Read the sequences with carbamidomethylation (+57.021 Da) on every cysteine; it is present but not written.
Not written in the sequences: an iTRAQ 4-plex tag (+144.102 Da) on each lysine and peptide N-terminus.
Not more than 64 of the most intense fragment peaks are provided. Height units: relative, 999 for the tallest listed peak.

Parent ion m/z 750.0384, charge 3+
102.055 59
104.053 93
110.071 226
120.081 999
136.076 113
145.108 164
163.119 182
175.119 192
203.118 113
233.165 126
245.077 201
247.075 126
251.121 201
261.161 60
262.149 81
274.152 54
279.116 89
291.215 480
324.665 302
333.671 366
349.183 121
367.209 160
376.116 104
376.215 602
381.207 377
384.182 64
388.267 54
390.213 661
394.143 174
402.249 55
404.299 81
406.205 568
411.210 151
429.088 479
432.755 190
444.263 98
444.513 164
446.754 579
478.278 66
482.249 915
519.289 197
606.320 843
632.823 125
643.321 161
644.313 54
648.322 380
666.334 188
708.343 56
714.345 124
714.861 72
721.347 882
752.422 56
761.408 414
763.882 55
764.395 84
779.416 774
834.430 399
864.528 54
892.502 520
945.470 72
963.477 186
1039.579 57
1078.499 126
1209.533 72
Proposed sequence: EHAPSIIFMDEIDSIGSSR (secure, 99%)
PTMs: only the fixed ones; Theoretical neutral mass: 2247.0963 Da; Share of listed intensity explained: 77%; Bond coverage: 17 of 18; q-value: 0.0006; Taxon: Homo sapiens; Residues whose order the peaks leave open: P4-S5
Peak labels: y1 at 175.119; y2 at 262.149; y3 at 349.183; y4 at 406.205; y5 at 519.289; y6 at 606.320; y7 at 721.347; y8 at 834.430; y9 at 963.477; y10 at 1078.499; y11 at 1209.533; b1 at 274.152; b2 at 411.210; b3 at 482.249; b5 at 666.334; b5(2+) at 333.671; b6 at 779.416; b6(2+) at 390.213; b7 at 892.502; b7(2+) at 446.754; b8 at 1039.579; b10(2+) at 643.321; y9-H2O at 945.470; b5-H2O at 648.322; b5-H2O(2+) at 324.665; b6-H2O at 761.408; b6-H2O(2+) at 381.207; int. IF-CO at 233.165; int. DE at 245.077; int. MD at 247.075; int. FM-CO at 251.121; int. IF at 261.161; int. FM at 279.116; int. MDE at 376.116; int. FMD at 394.143; imm E at 102.055; imm M at 104.053; imm H at 110.071; imm F at 120.081; cleaved tag at 145.108

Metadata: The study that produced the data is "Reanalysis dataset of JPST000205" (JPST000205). Sample species: Homo sapiens. Experimental condition: strain: HCT116; material: cells; health: colorectal cancer; itraq mix: metastatic clone (116, 117) vs non-metastatic parent clone (114, 115). enzyme=trypsin. Run on LTQ Orbitrap Velos.